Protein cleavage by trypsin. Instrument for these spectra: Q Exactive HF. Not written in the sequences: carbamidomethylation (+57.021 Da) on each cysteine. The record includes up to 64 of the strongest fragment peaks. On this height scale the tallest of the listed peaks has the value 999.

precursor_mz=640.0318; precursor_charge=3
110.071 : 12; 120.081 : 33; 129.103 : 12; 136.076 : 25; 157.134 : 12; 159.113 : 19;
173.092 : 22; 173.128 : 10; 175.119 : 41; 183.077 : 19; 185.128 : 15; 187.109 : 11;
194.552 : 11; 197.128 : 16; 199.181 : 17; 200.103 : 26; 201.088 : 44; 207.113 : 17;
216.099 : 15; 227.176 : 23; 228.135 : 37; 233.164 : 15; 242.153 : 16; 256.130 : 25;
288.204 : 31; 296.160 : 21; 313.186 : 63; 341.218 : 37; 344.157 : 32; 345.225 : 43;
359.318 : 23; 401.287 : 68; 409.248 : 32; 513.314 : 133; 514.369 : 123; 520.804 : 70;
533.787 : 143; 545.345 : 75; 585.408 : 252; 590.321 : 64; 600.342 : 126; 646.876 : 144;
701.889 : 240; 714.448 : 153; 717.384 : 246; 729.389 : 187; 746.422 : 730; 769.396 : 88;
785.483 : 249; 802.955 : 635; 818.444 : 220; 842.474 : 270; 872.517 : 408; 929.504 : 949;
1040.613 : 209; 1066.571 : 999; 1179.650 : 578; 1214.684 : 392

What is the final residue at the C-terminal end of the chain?
R (arginine).

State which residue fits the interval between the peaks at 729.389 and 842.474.
Subtraction gives 113.085, which matches the residue mass of leucine or isoleucine (L/I) (113.084).

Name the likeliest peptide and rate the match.
EALLAQILHSLESPQLR
Certainty: near certain

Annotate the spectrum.
1066.571 (y9) | 929.504 (y8) | 746.422 (y13 2+) | 802.955 (y14 2+) | 1179.650 (y10) | 842.474 (y7) | 701.889 (y12-H2O 2+) | 729.389 (y6) | 646.876 (y11 2+) | 533.787 (y9 2+) | 513.314 (y4) | 600.342 (y5) | 590.321 (y10 2+) | 313.186 (int LAQ) | 201.088 (b2) | 175.119 (y1) | 409.248 (b4-H2O) | 288.204 (y2) | 200.103 (int AQ) | 227.176 (int LL) | 173.092 (a2) | 296.160 (b3-H2O) | 183.077 (b2-H2O) | 199.181 (int LL-CO) | 185.128 (int AL) | 157.134 (int AL-CO) | 110.071 (imm H)

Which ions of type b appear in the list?
b2.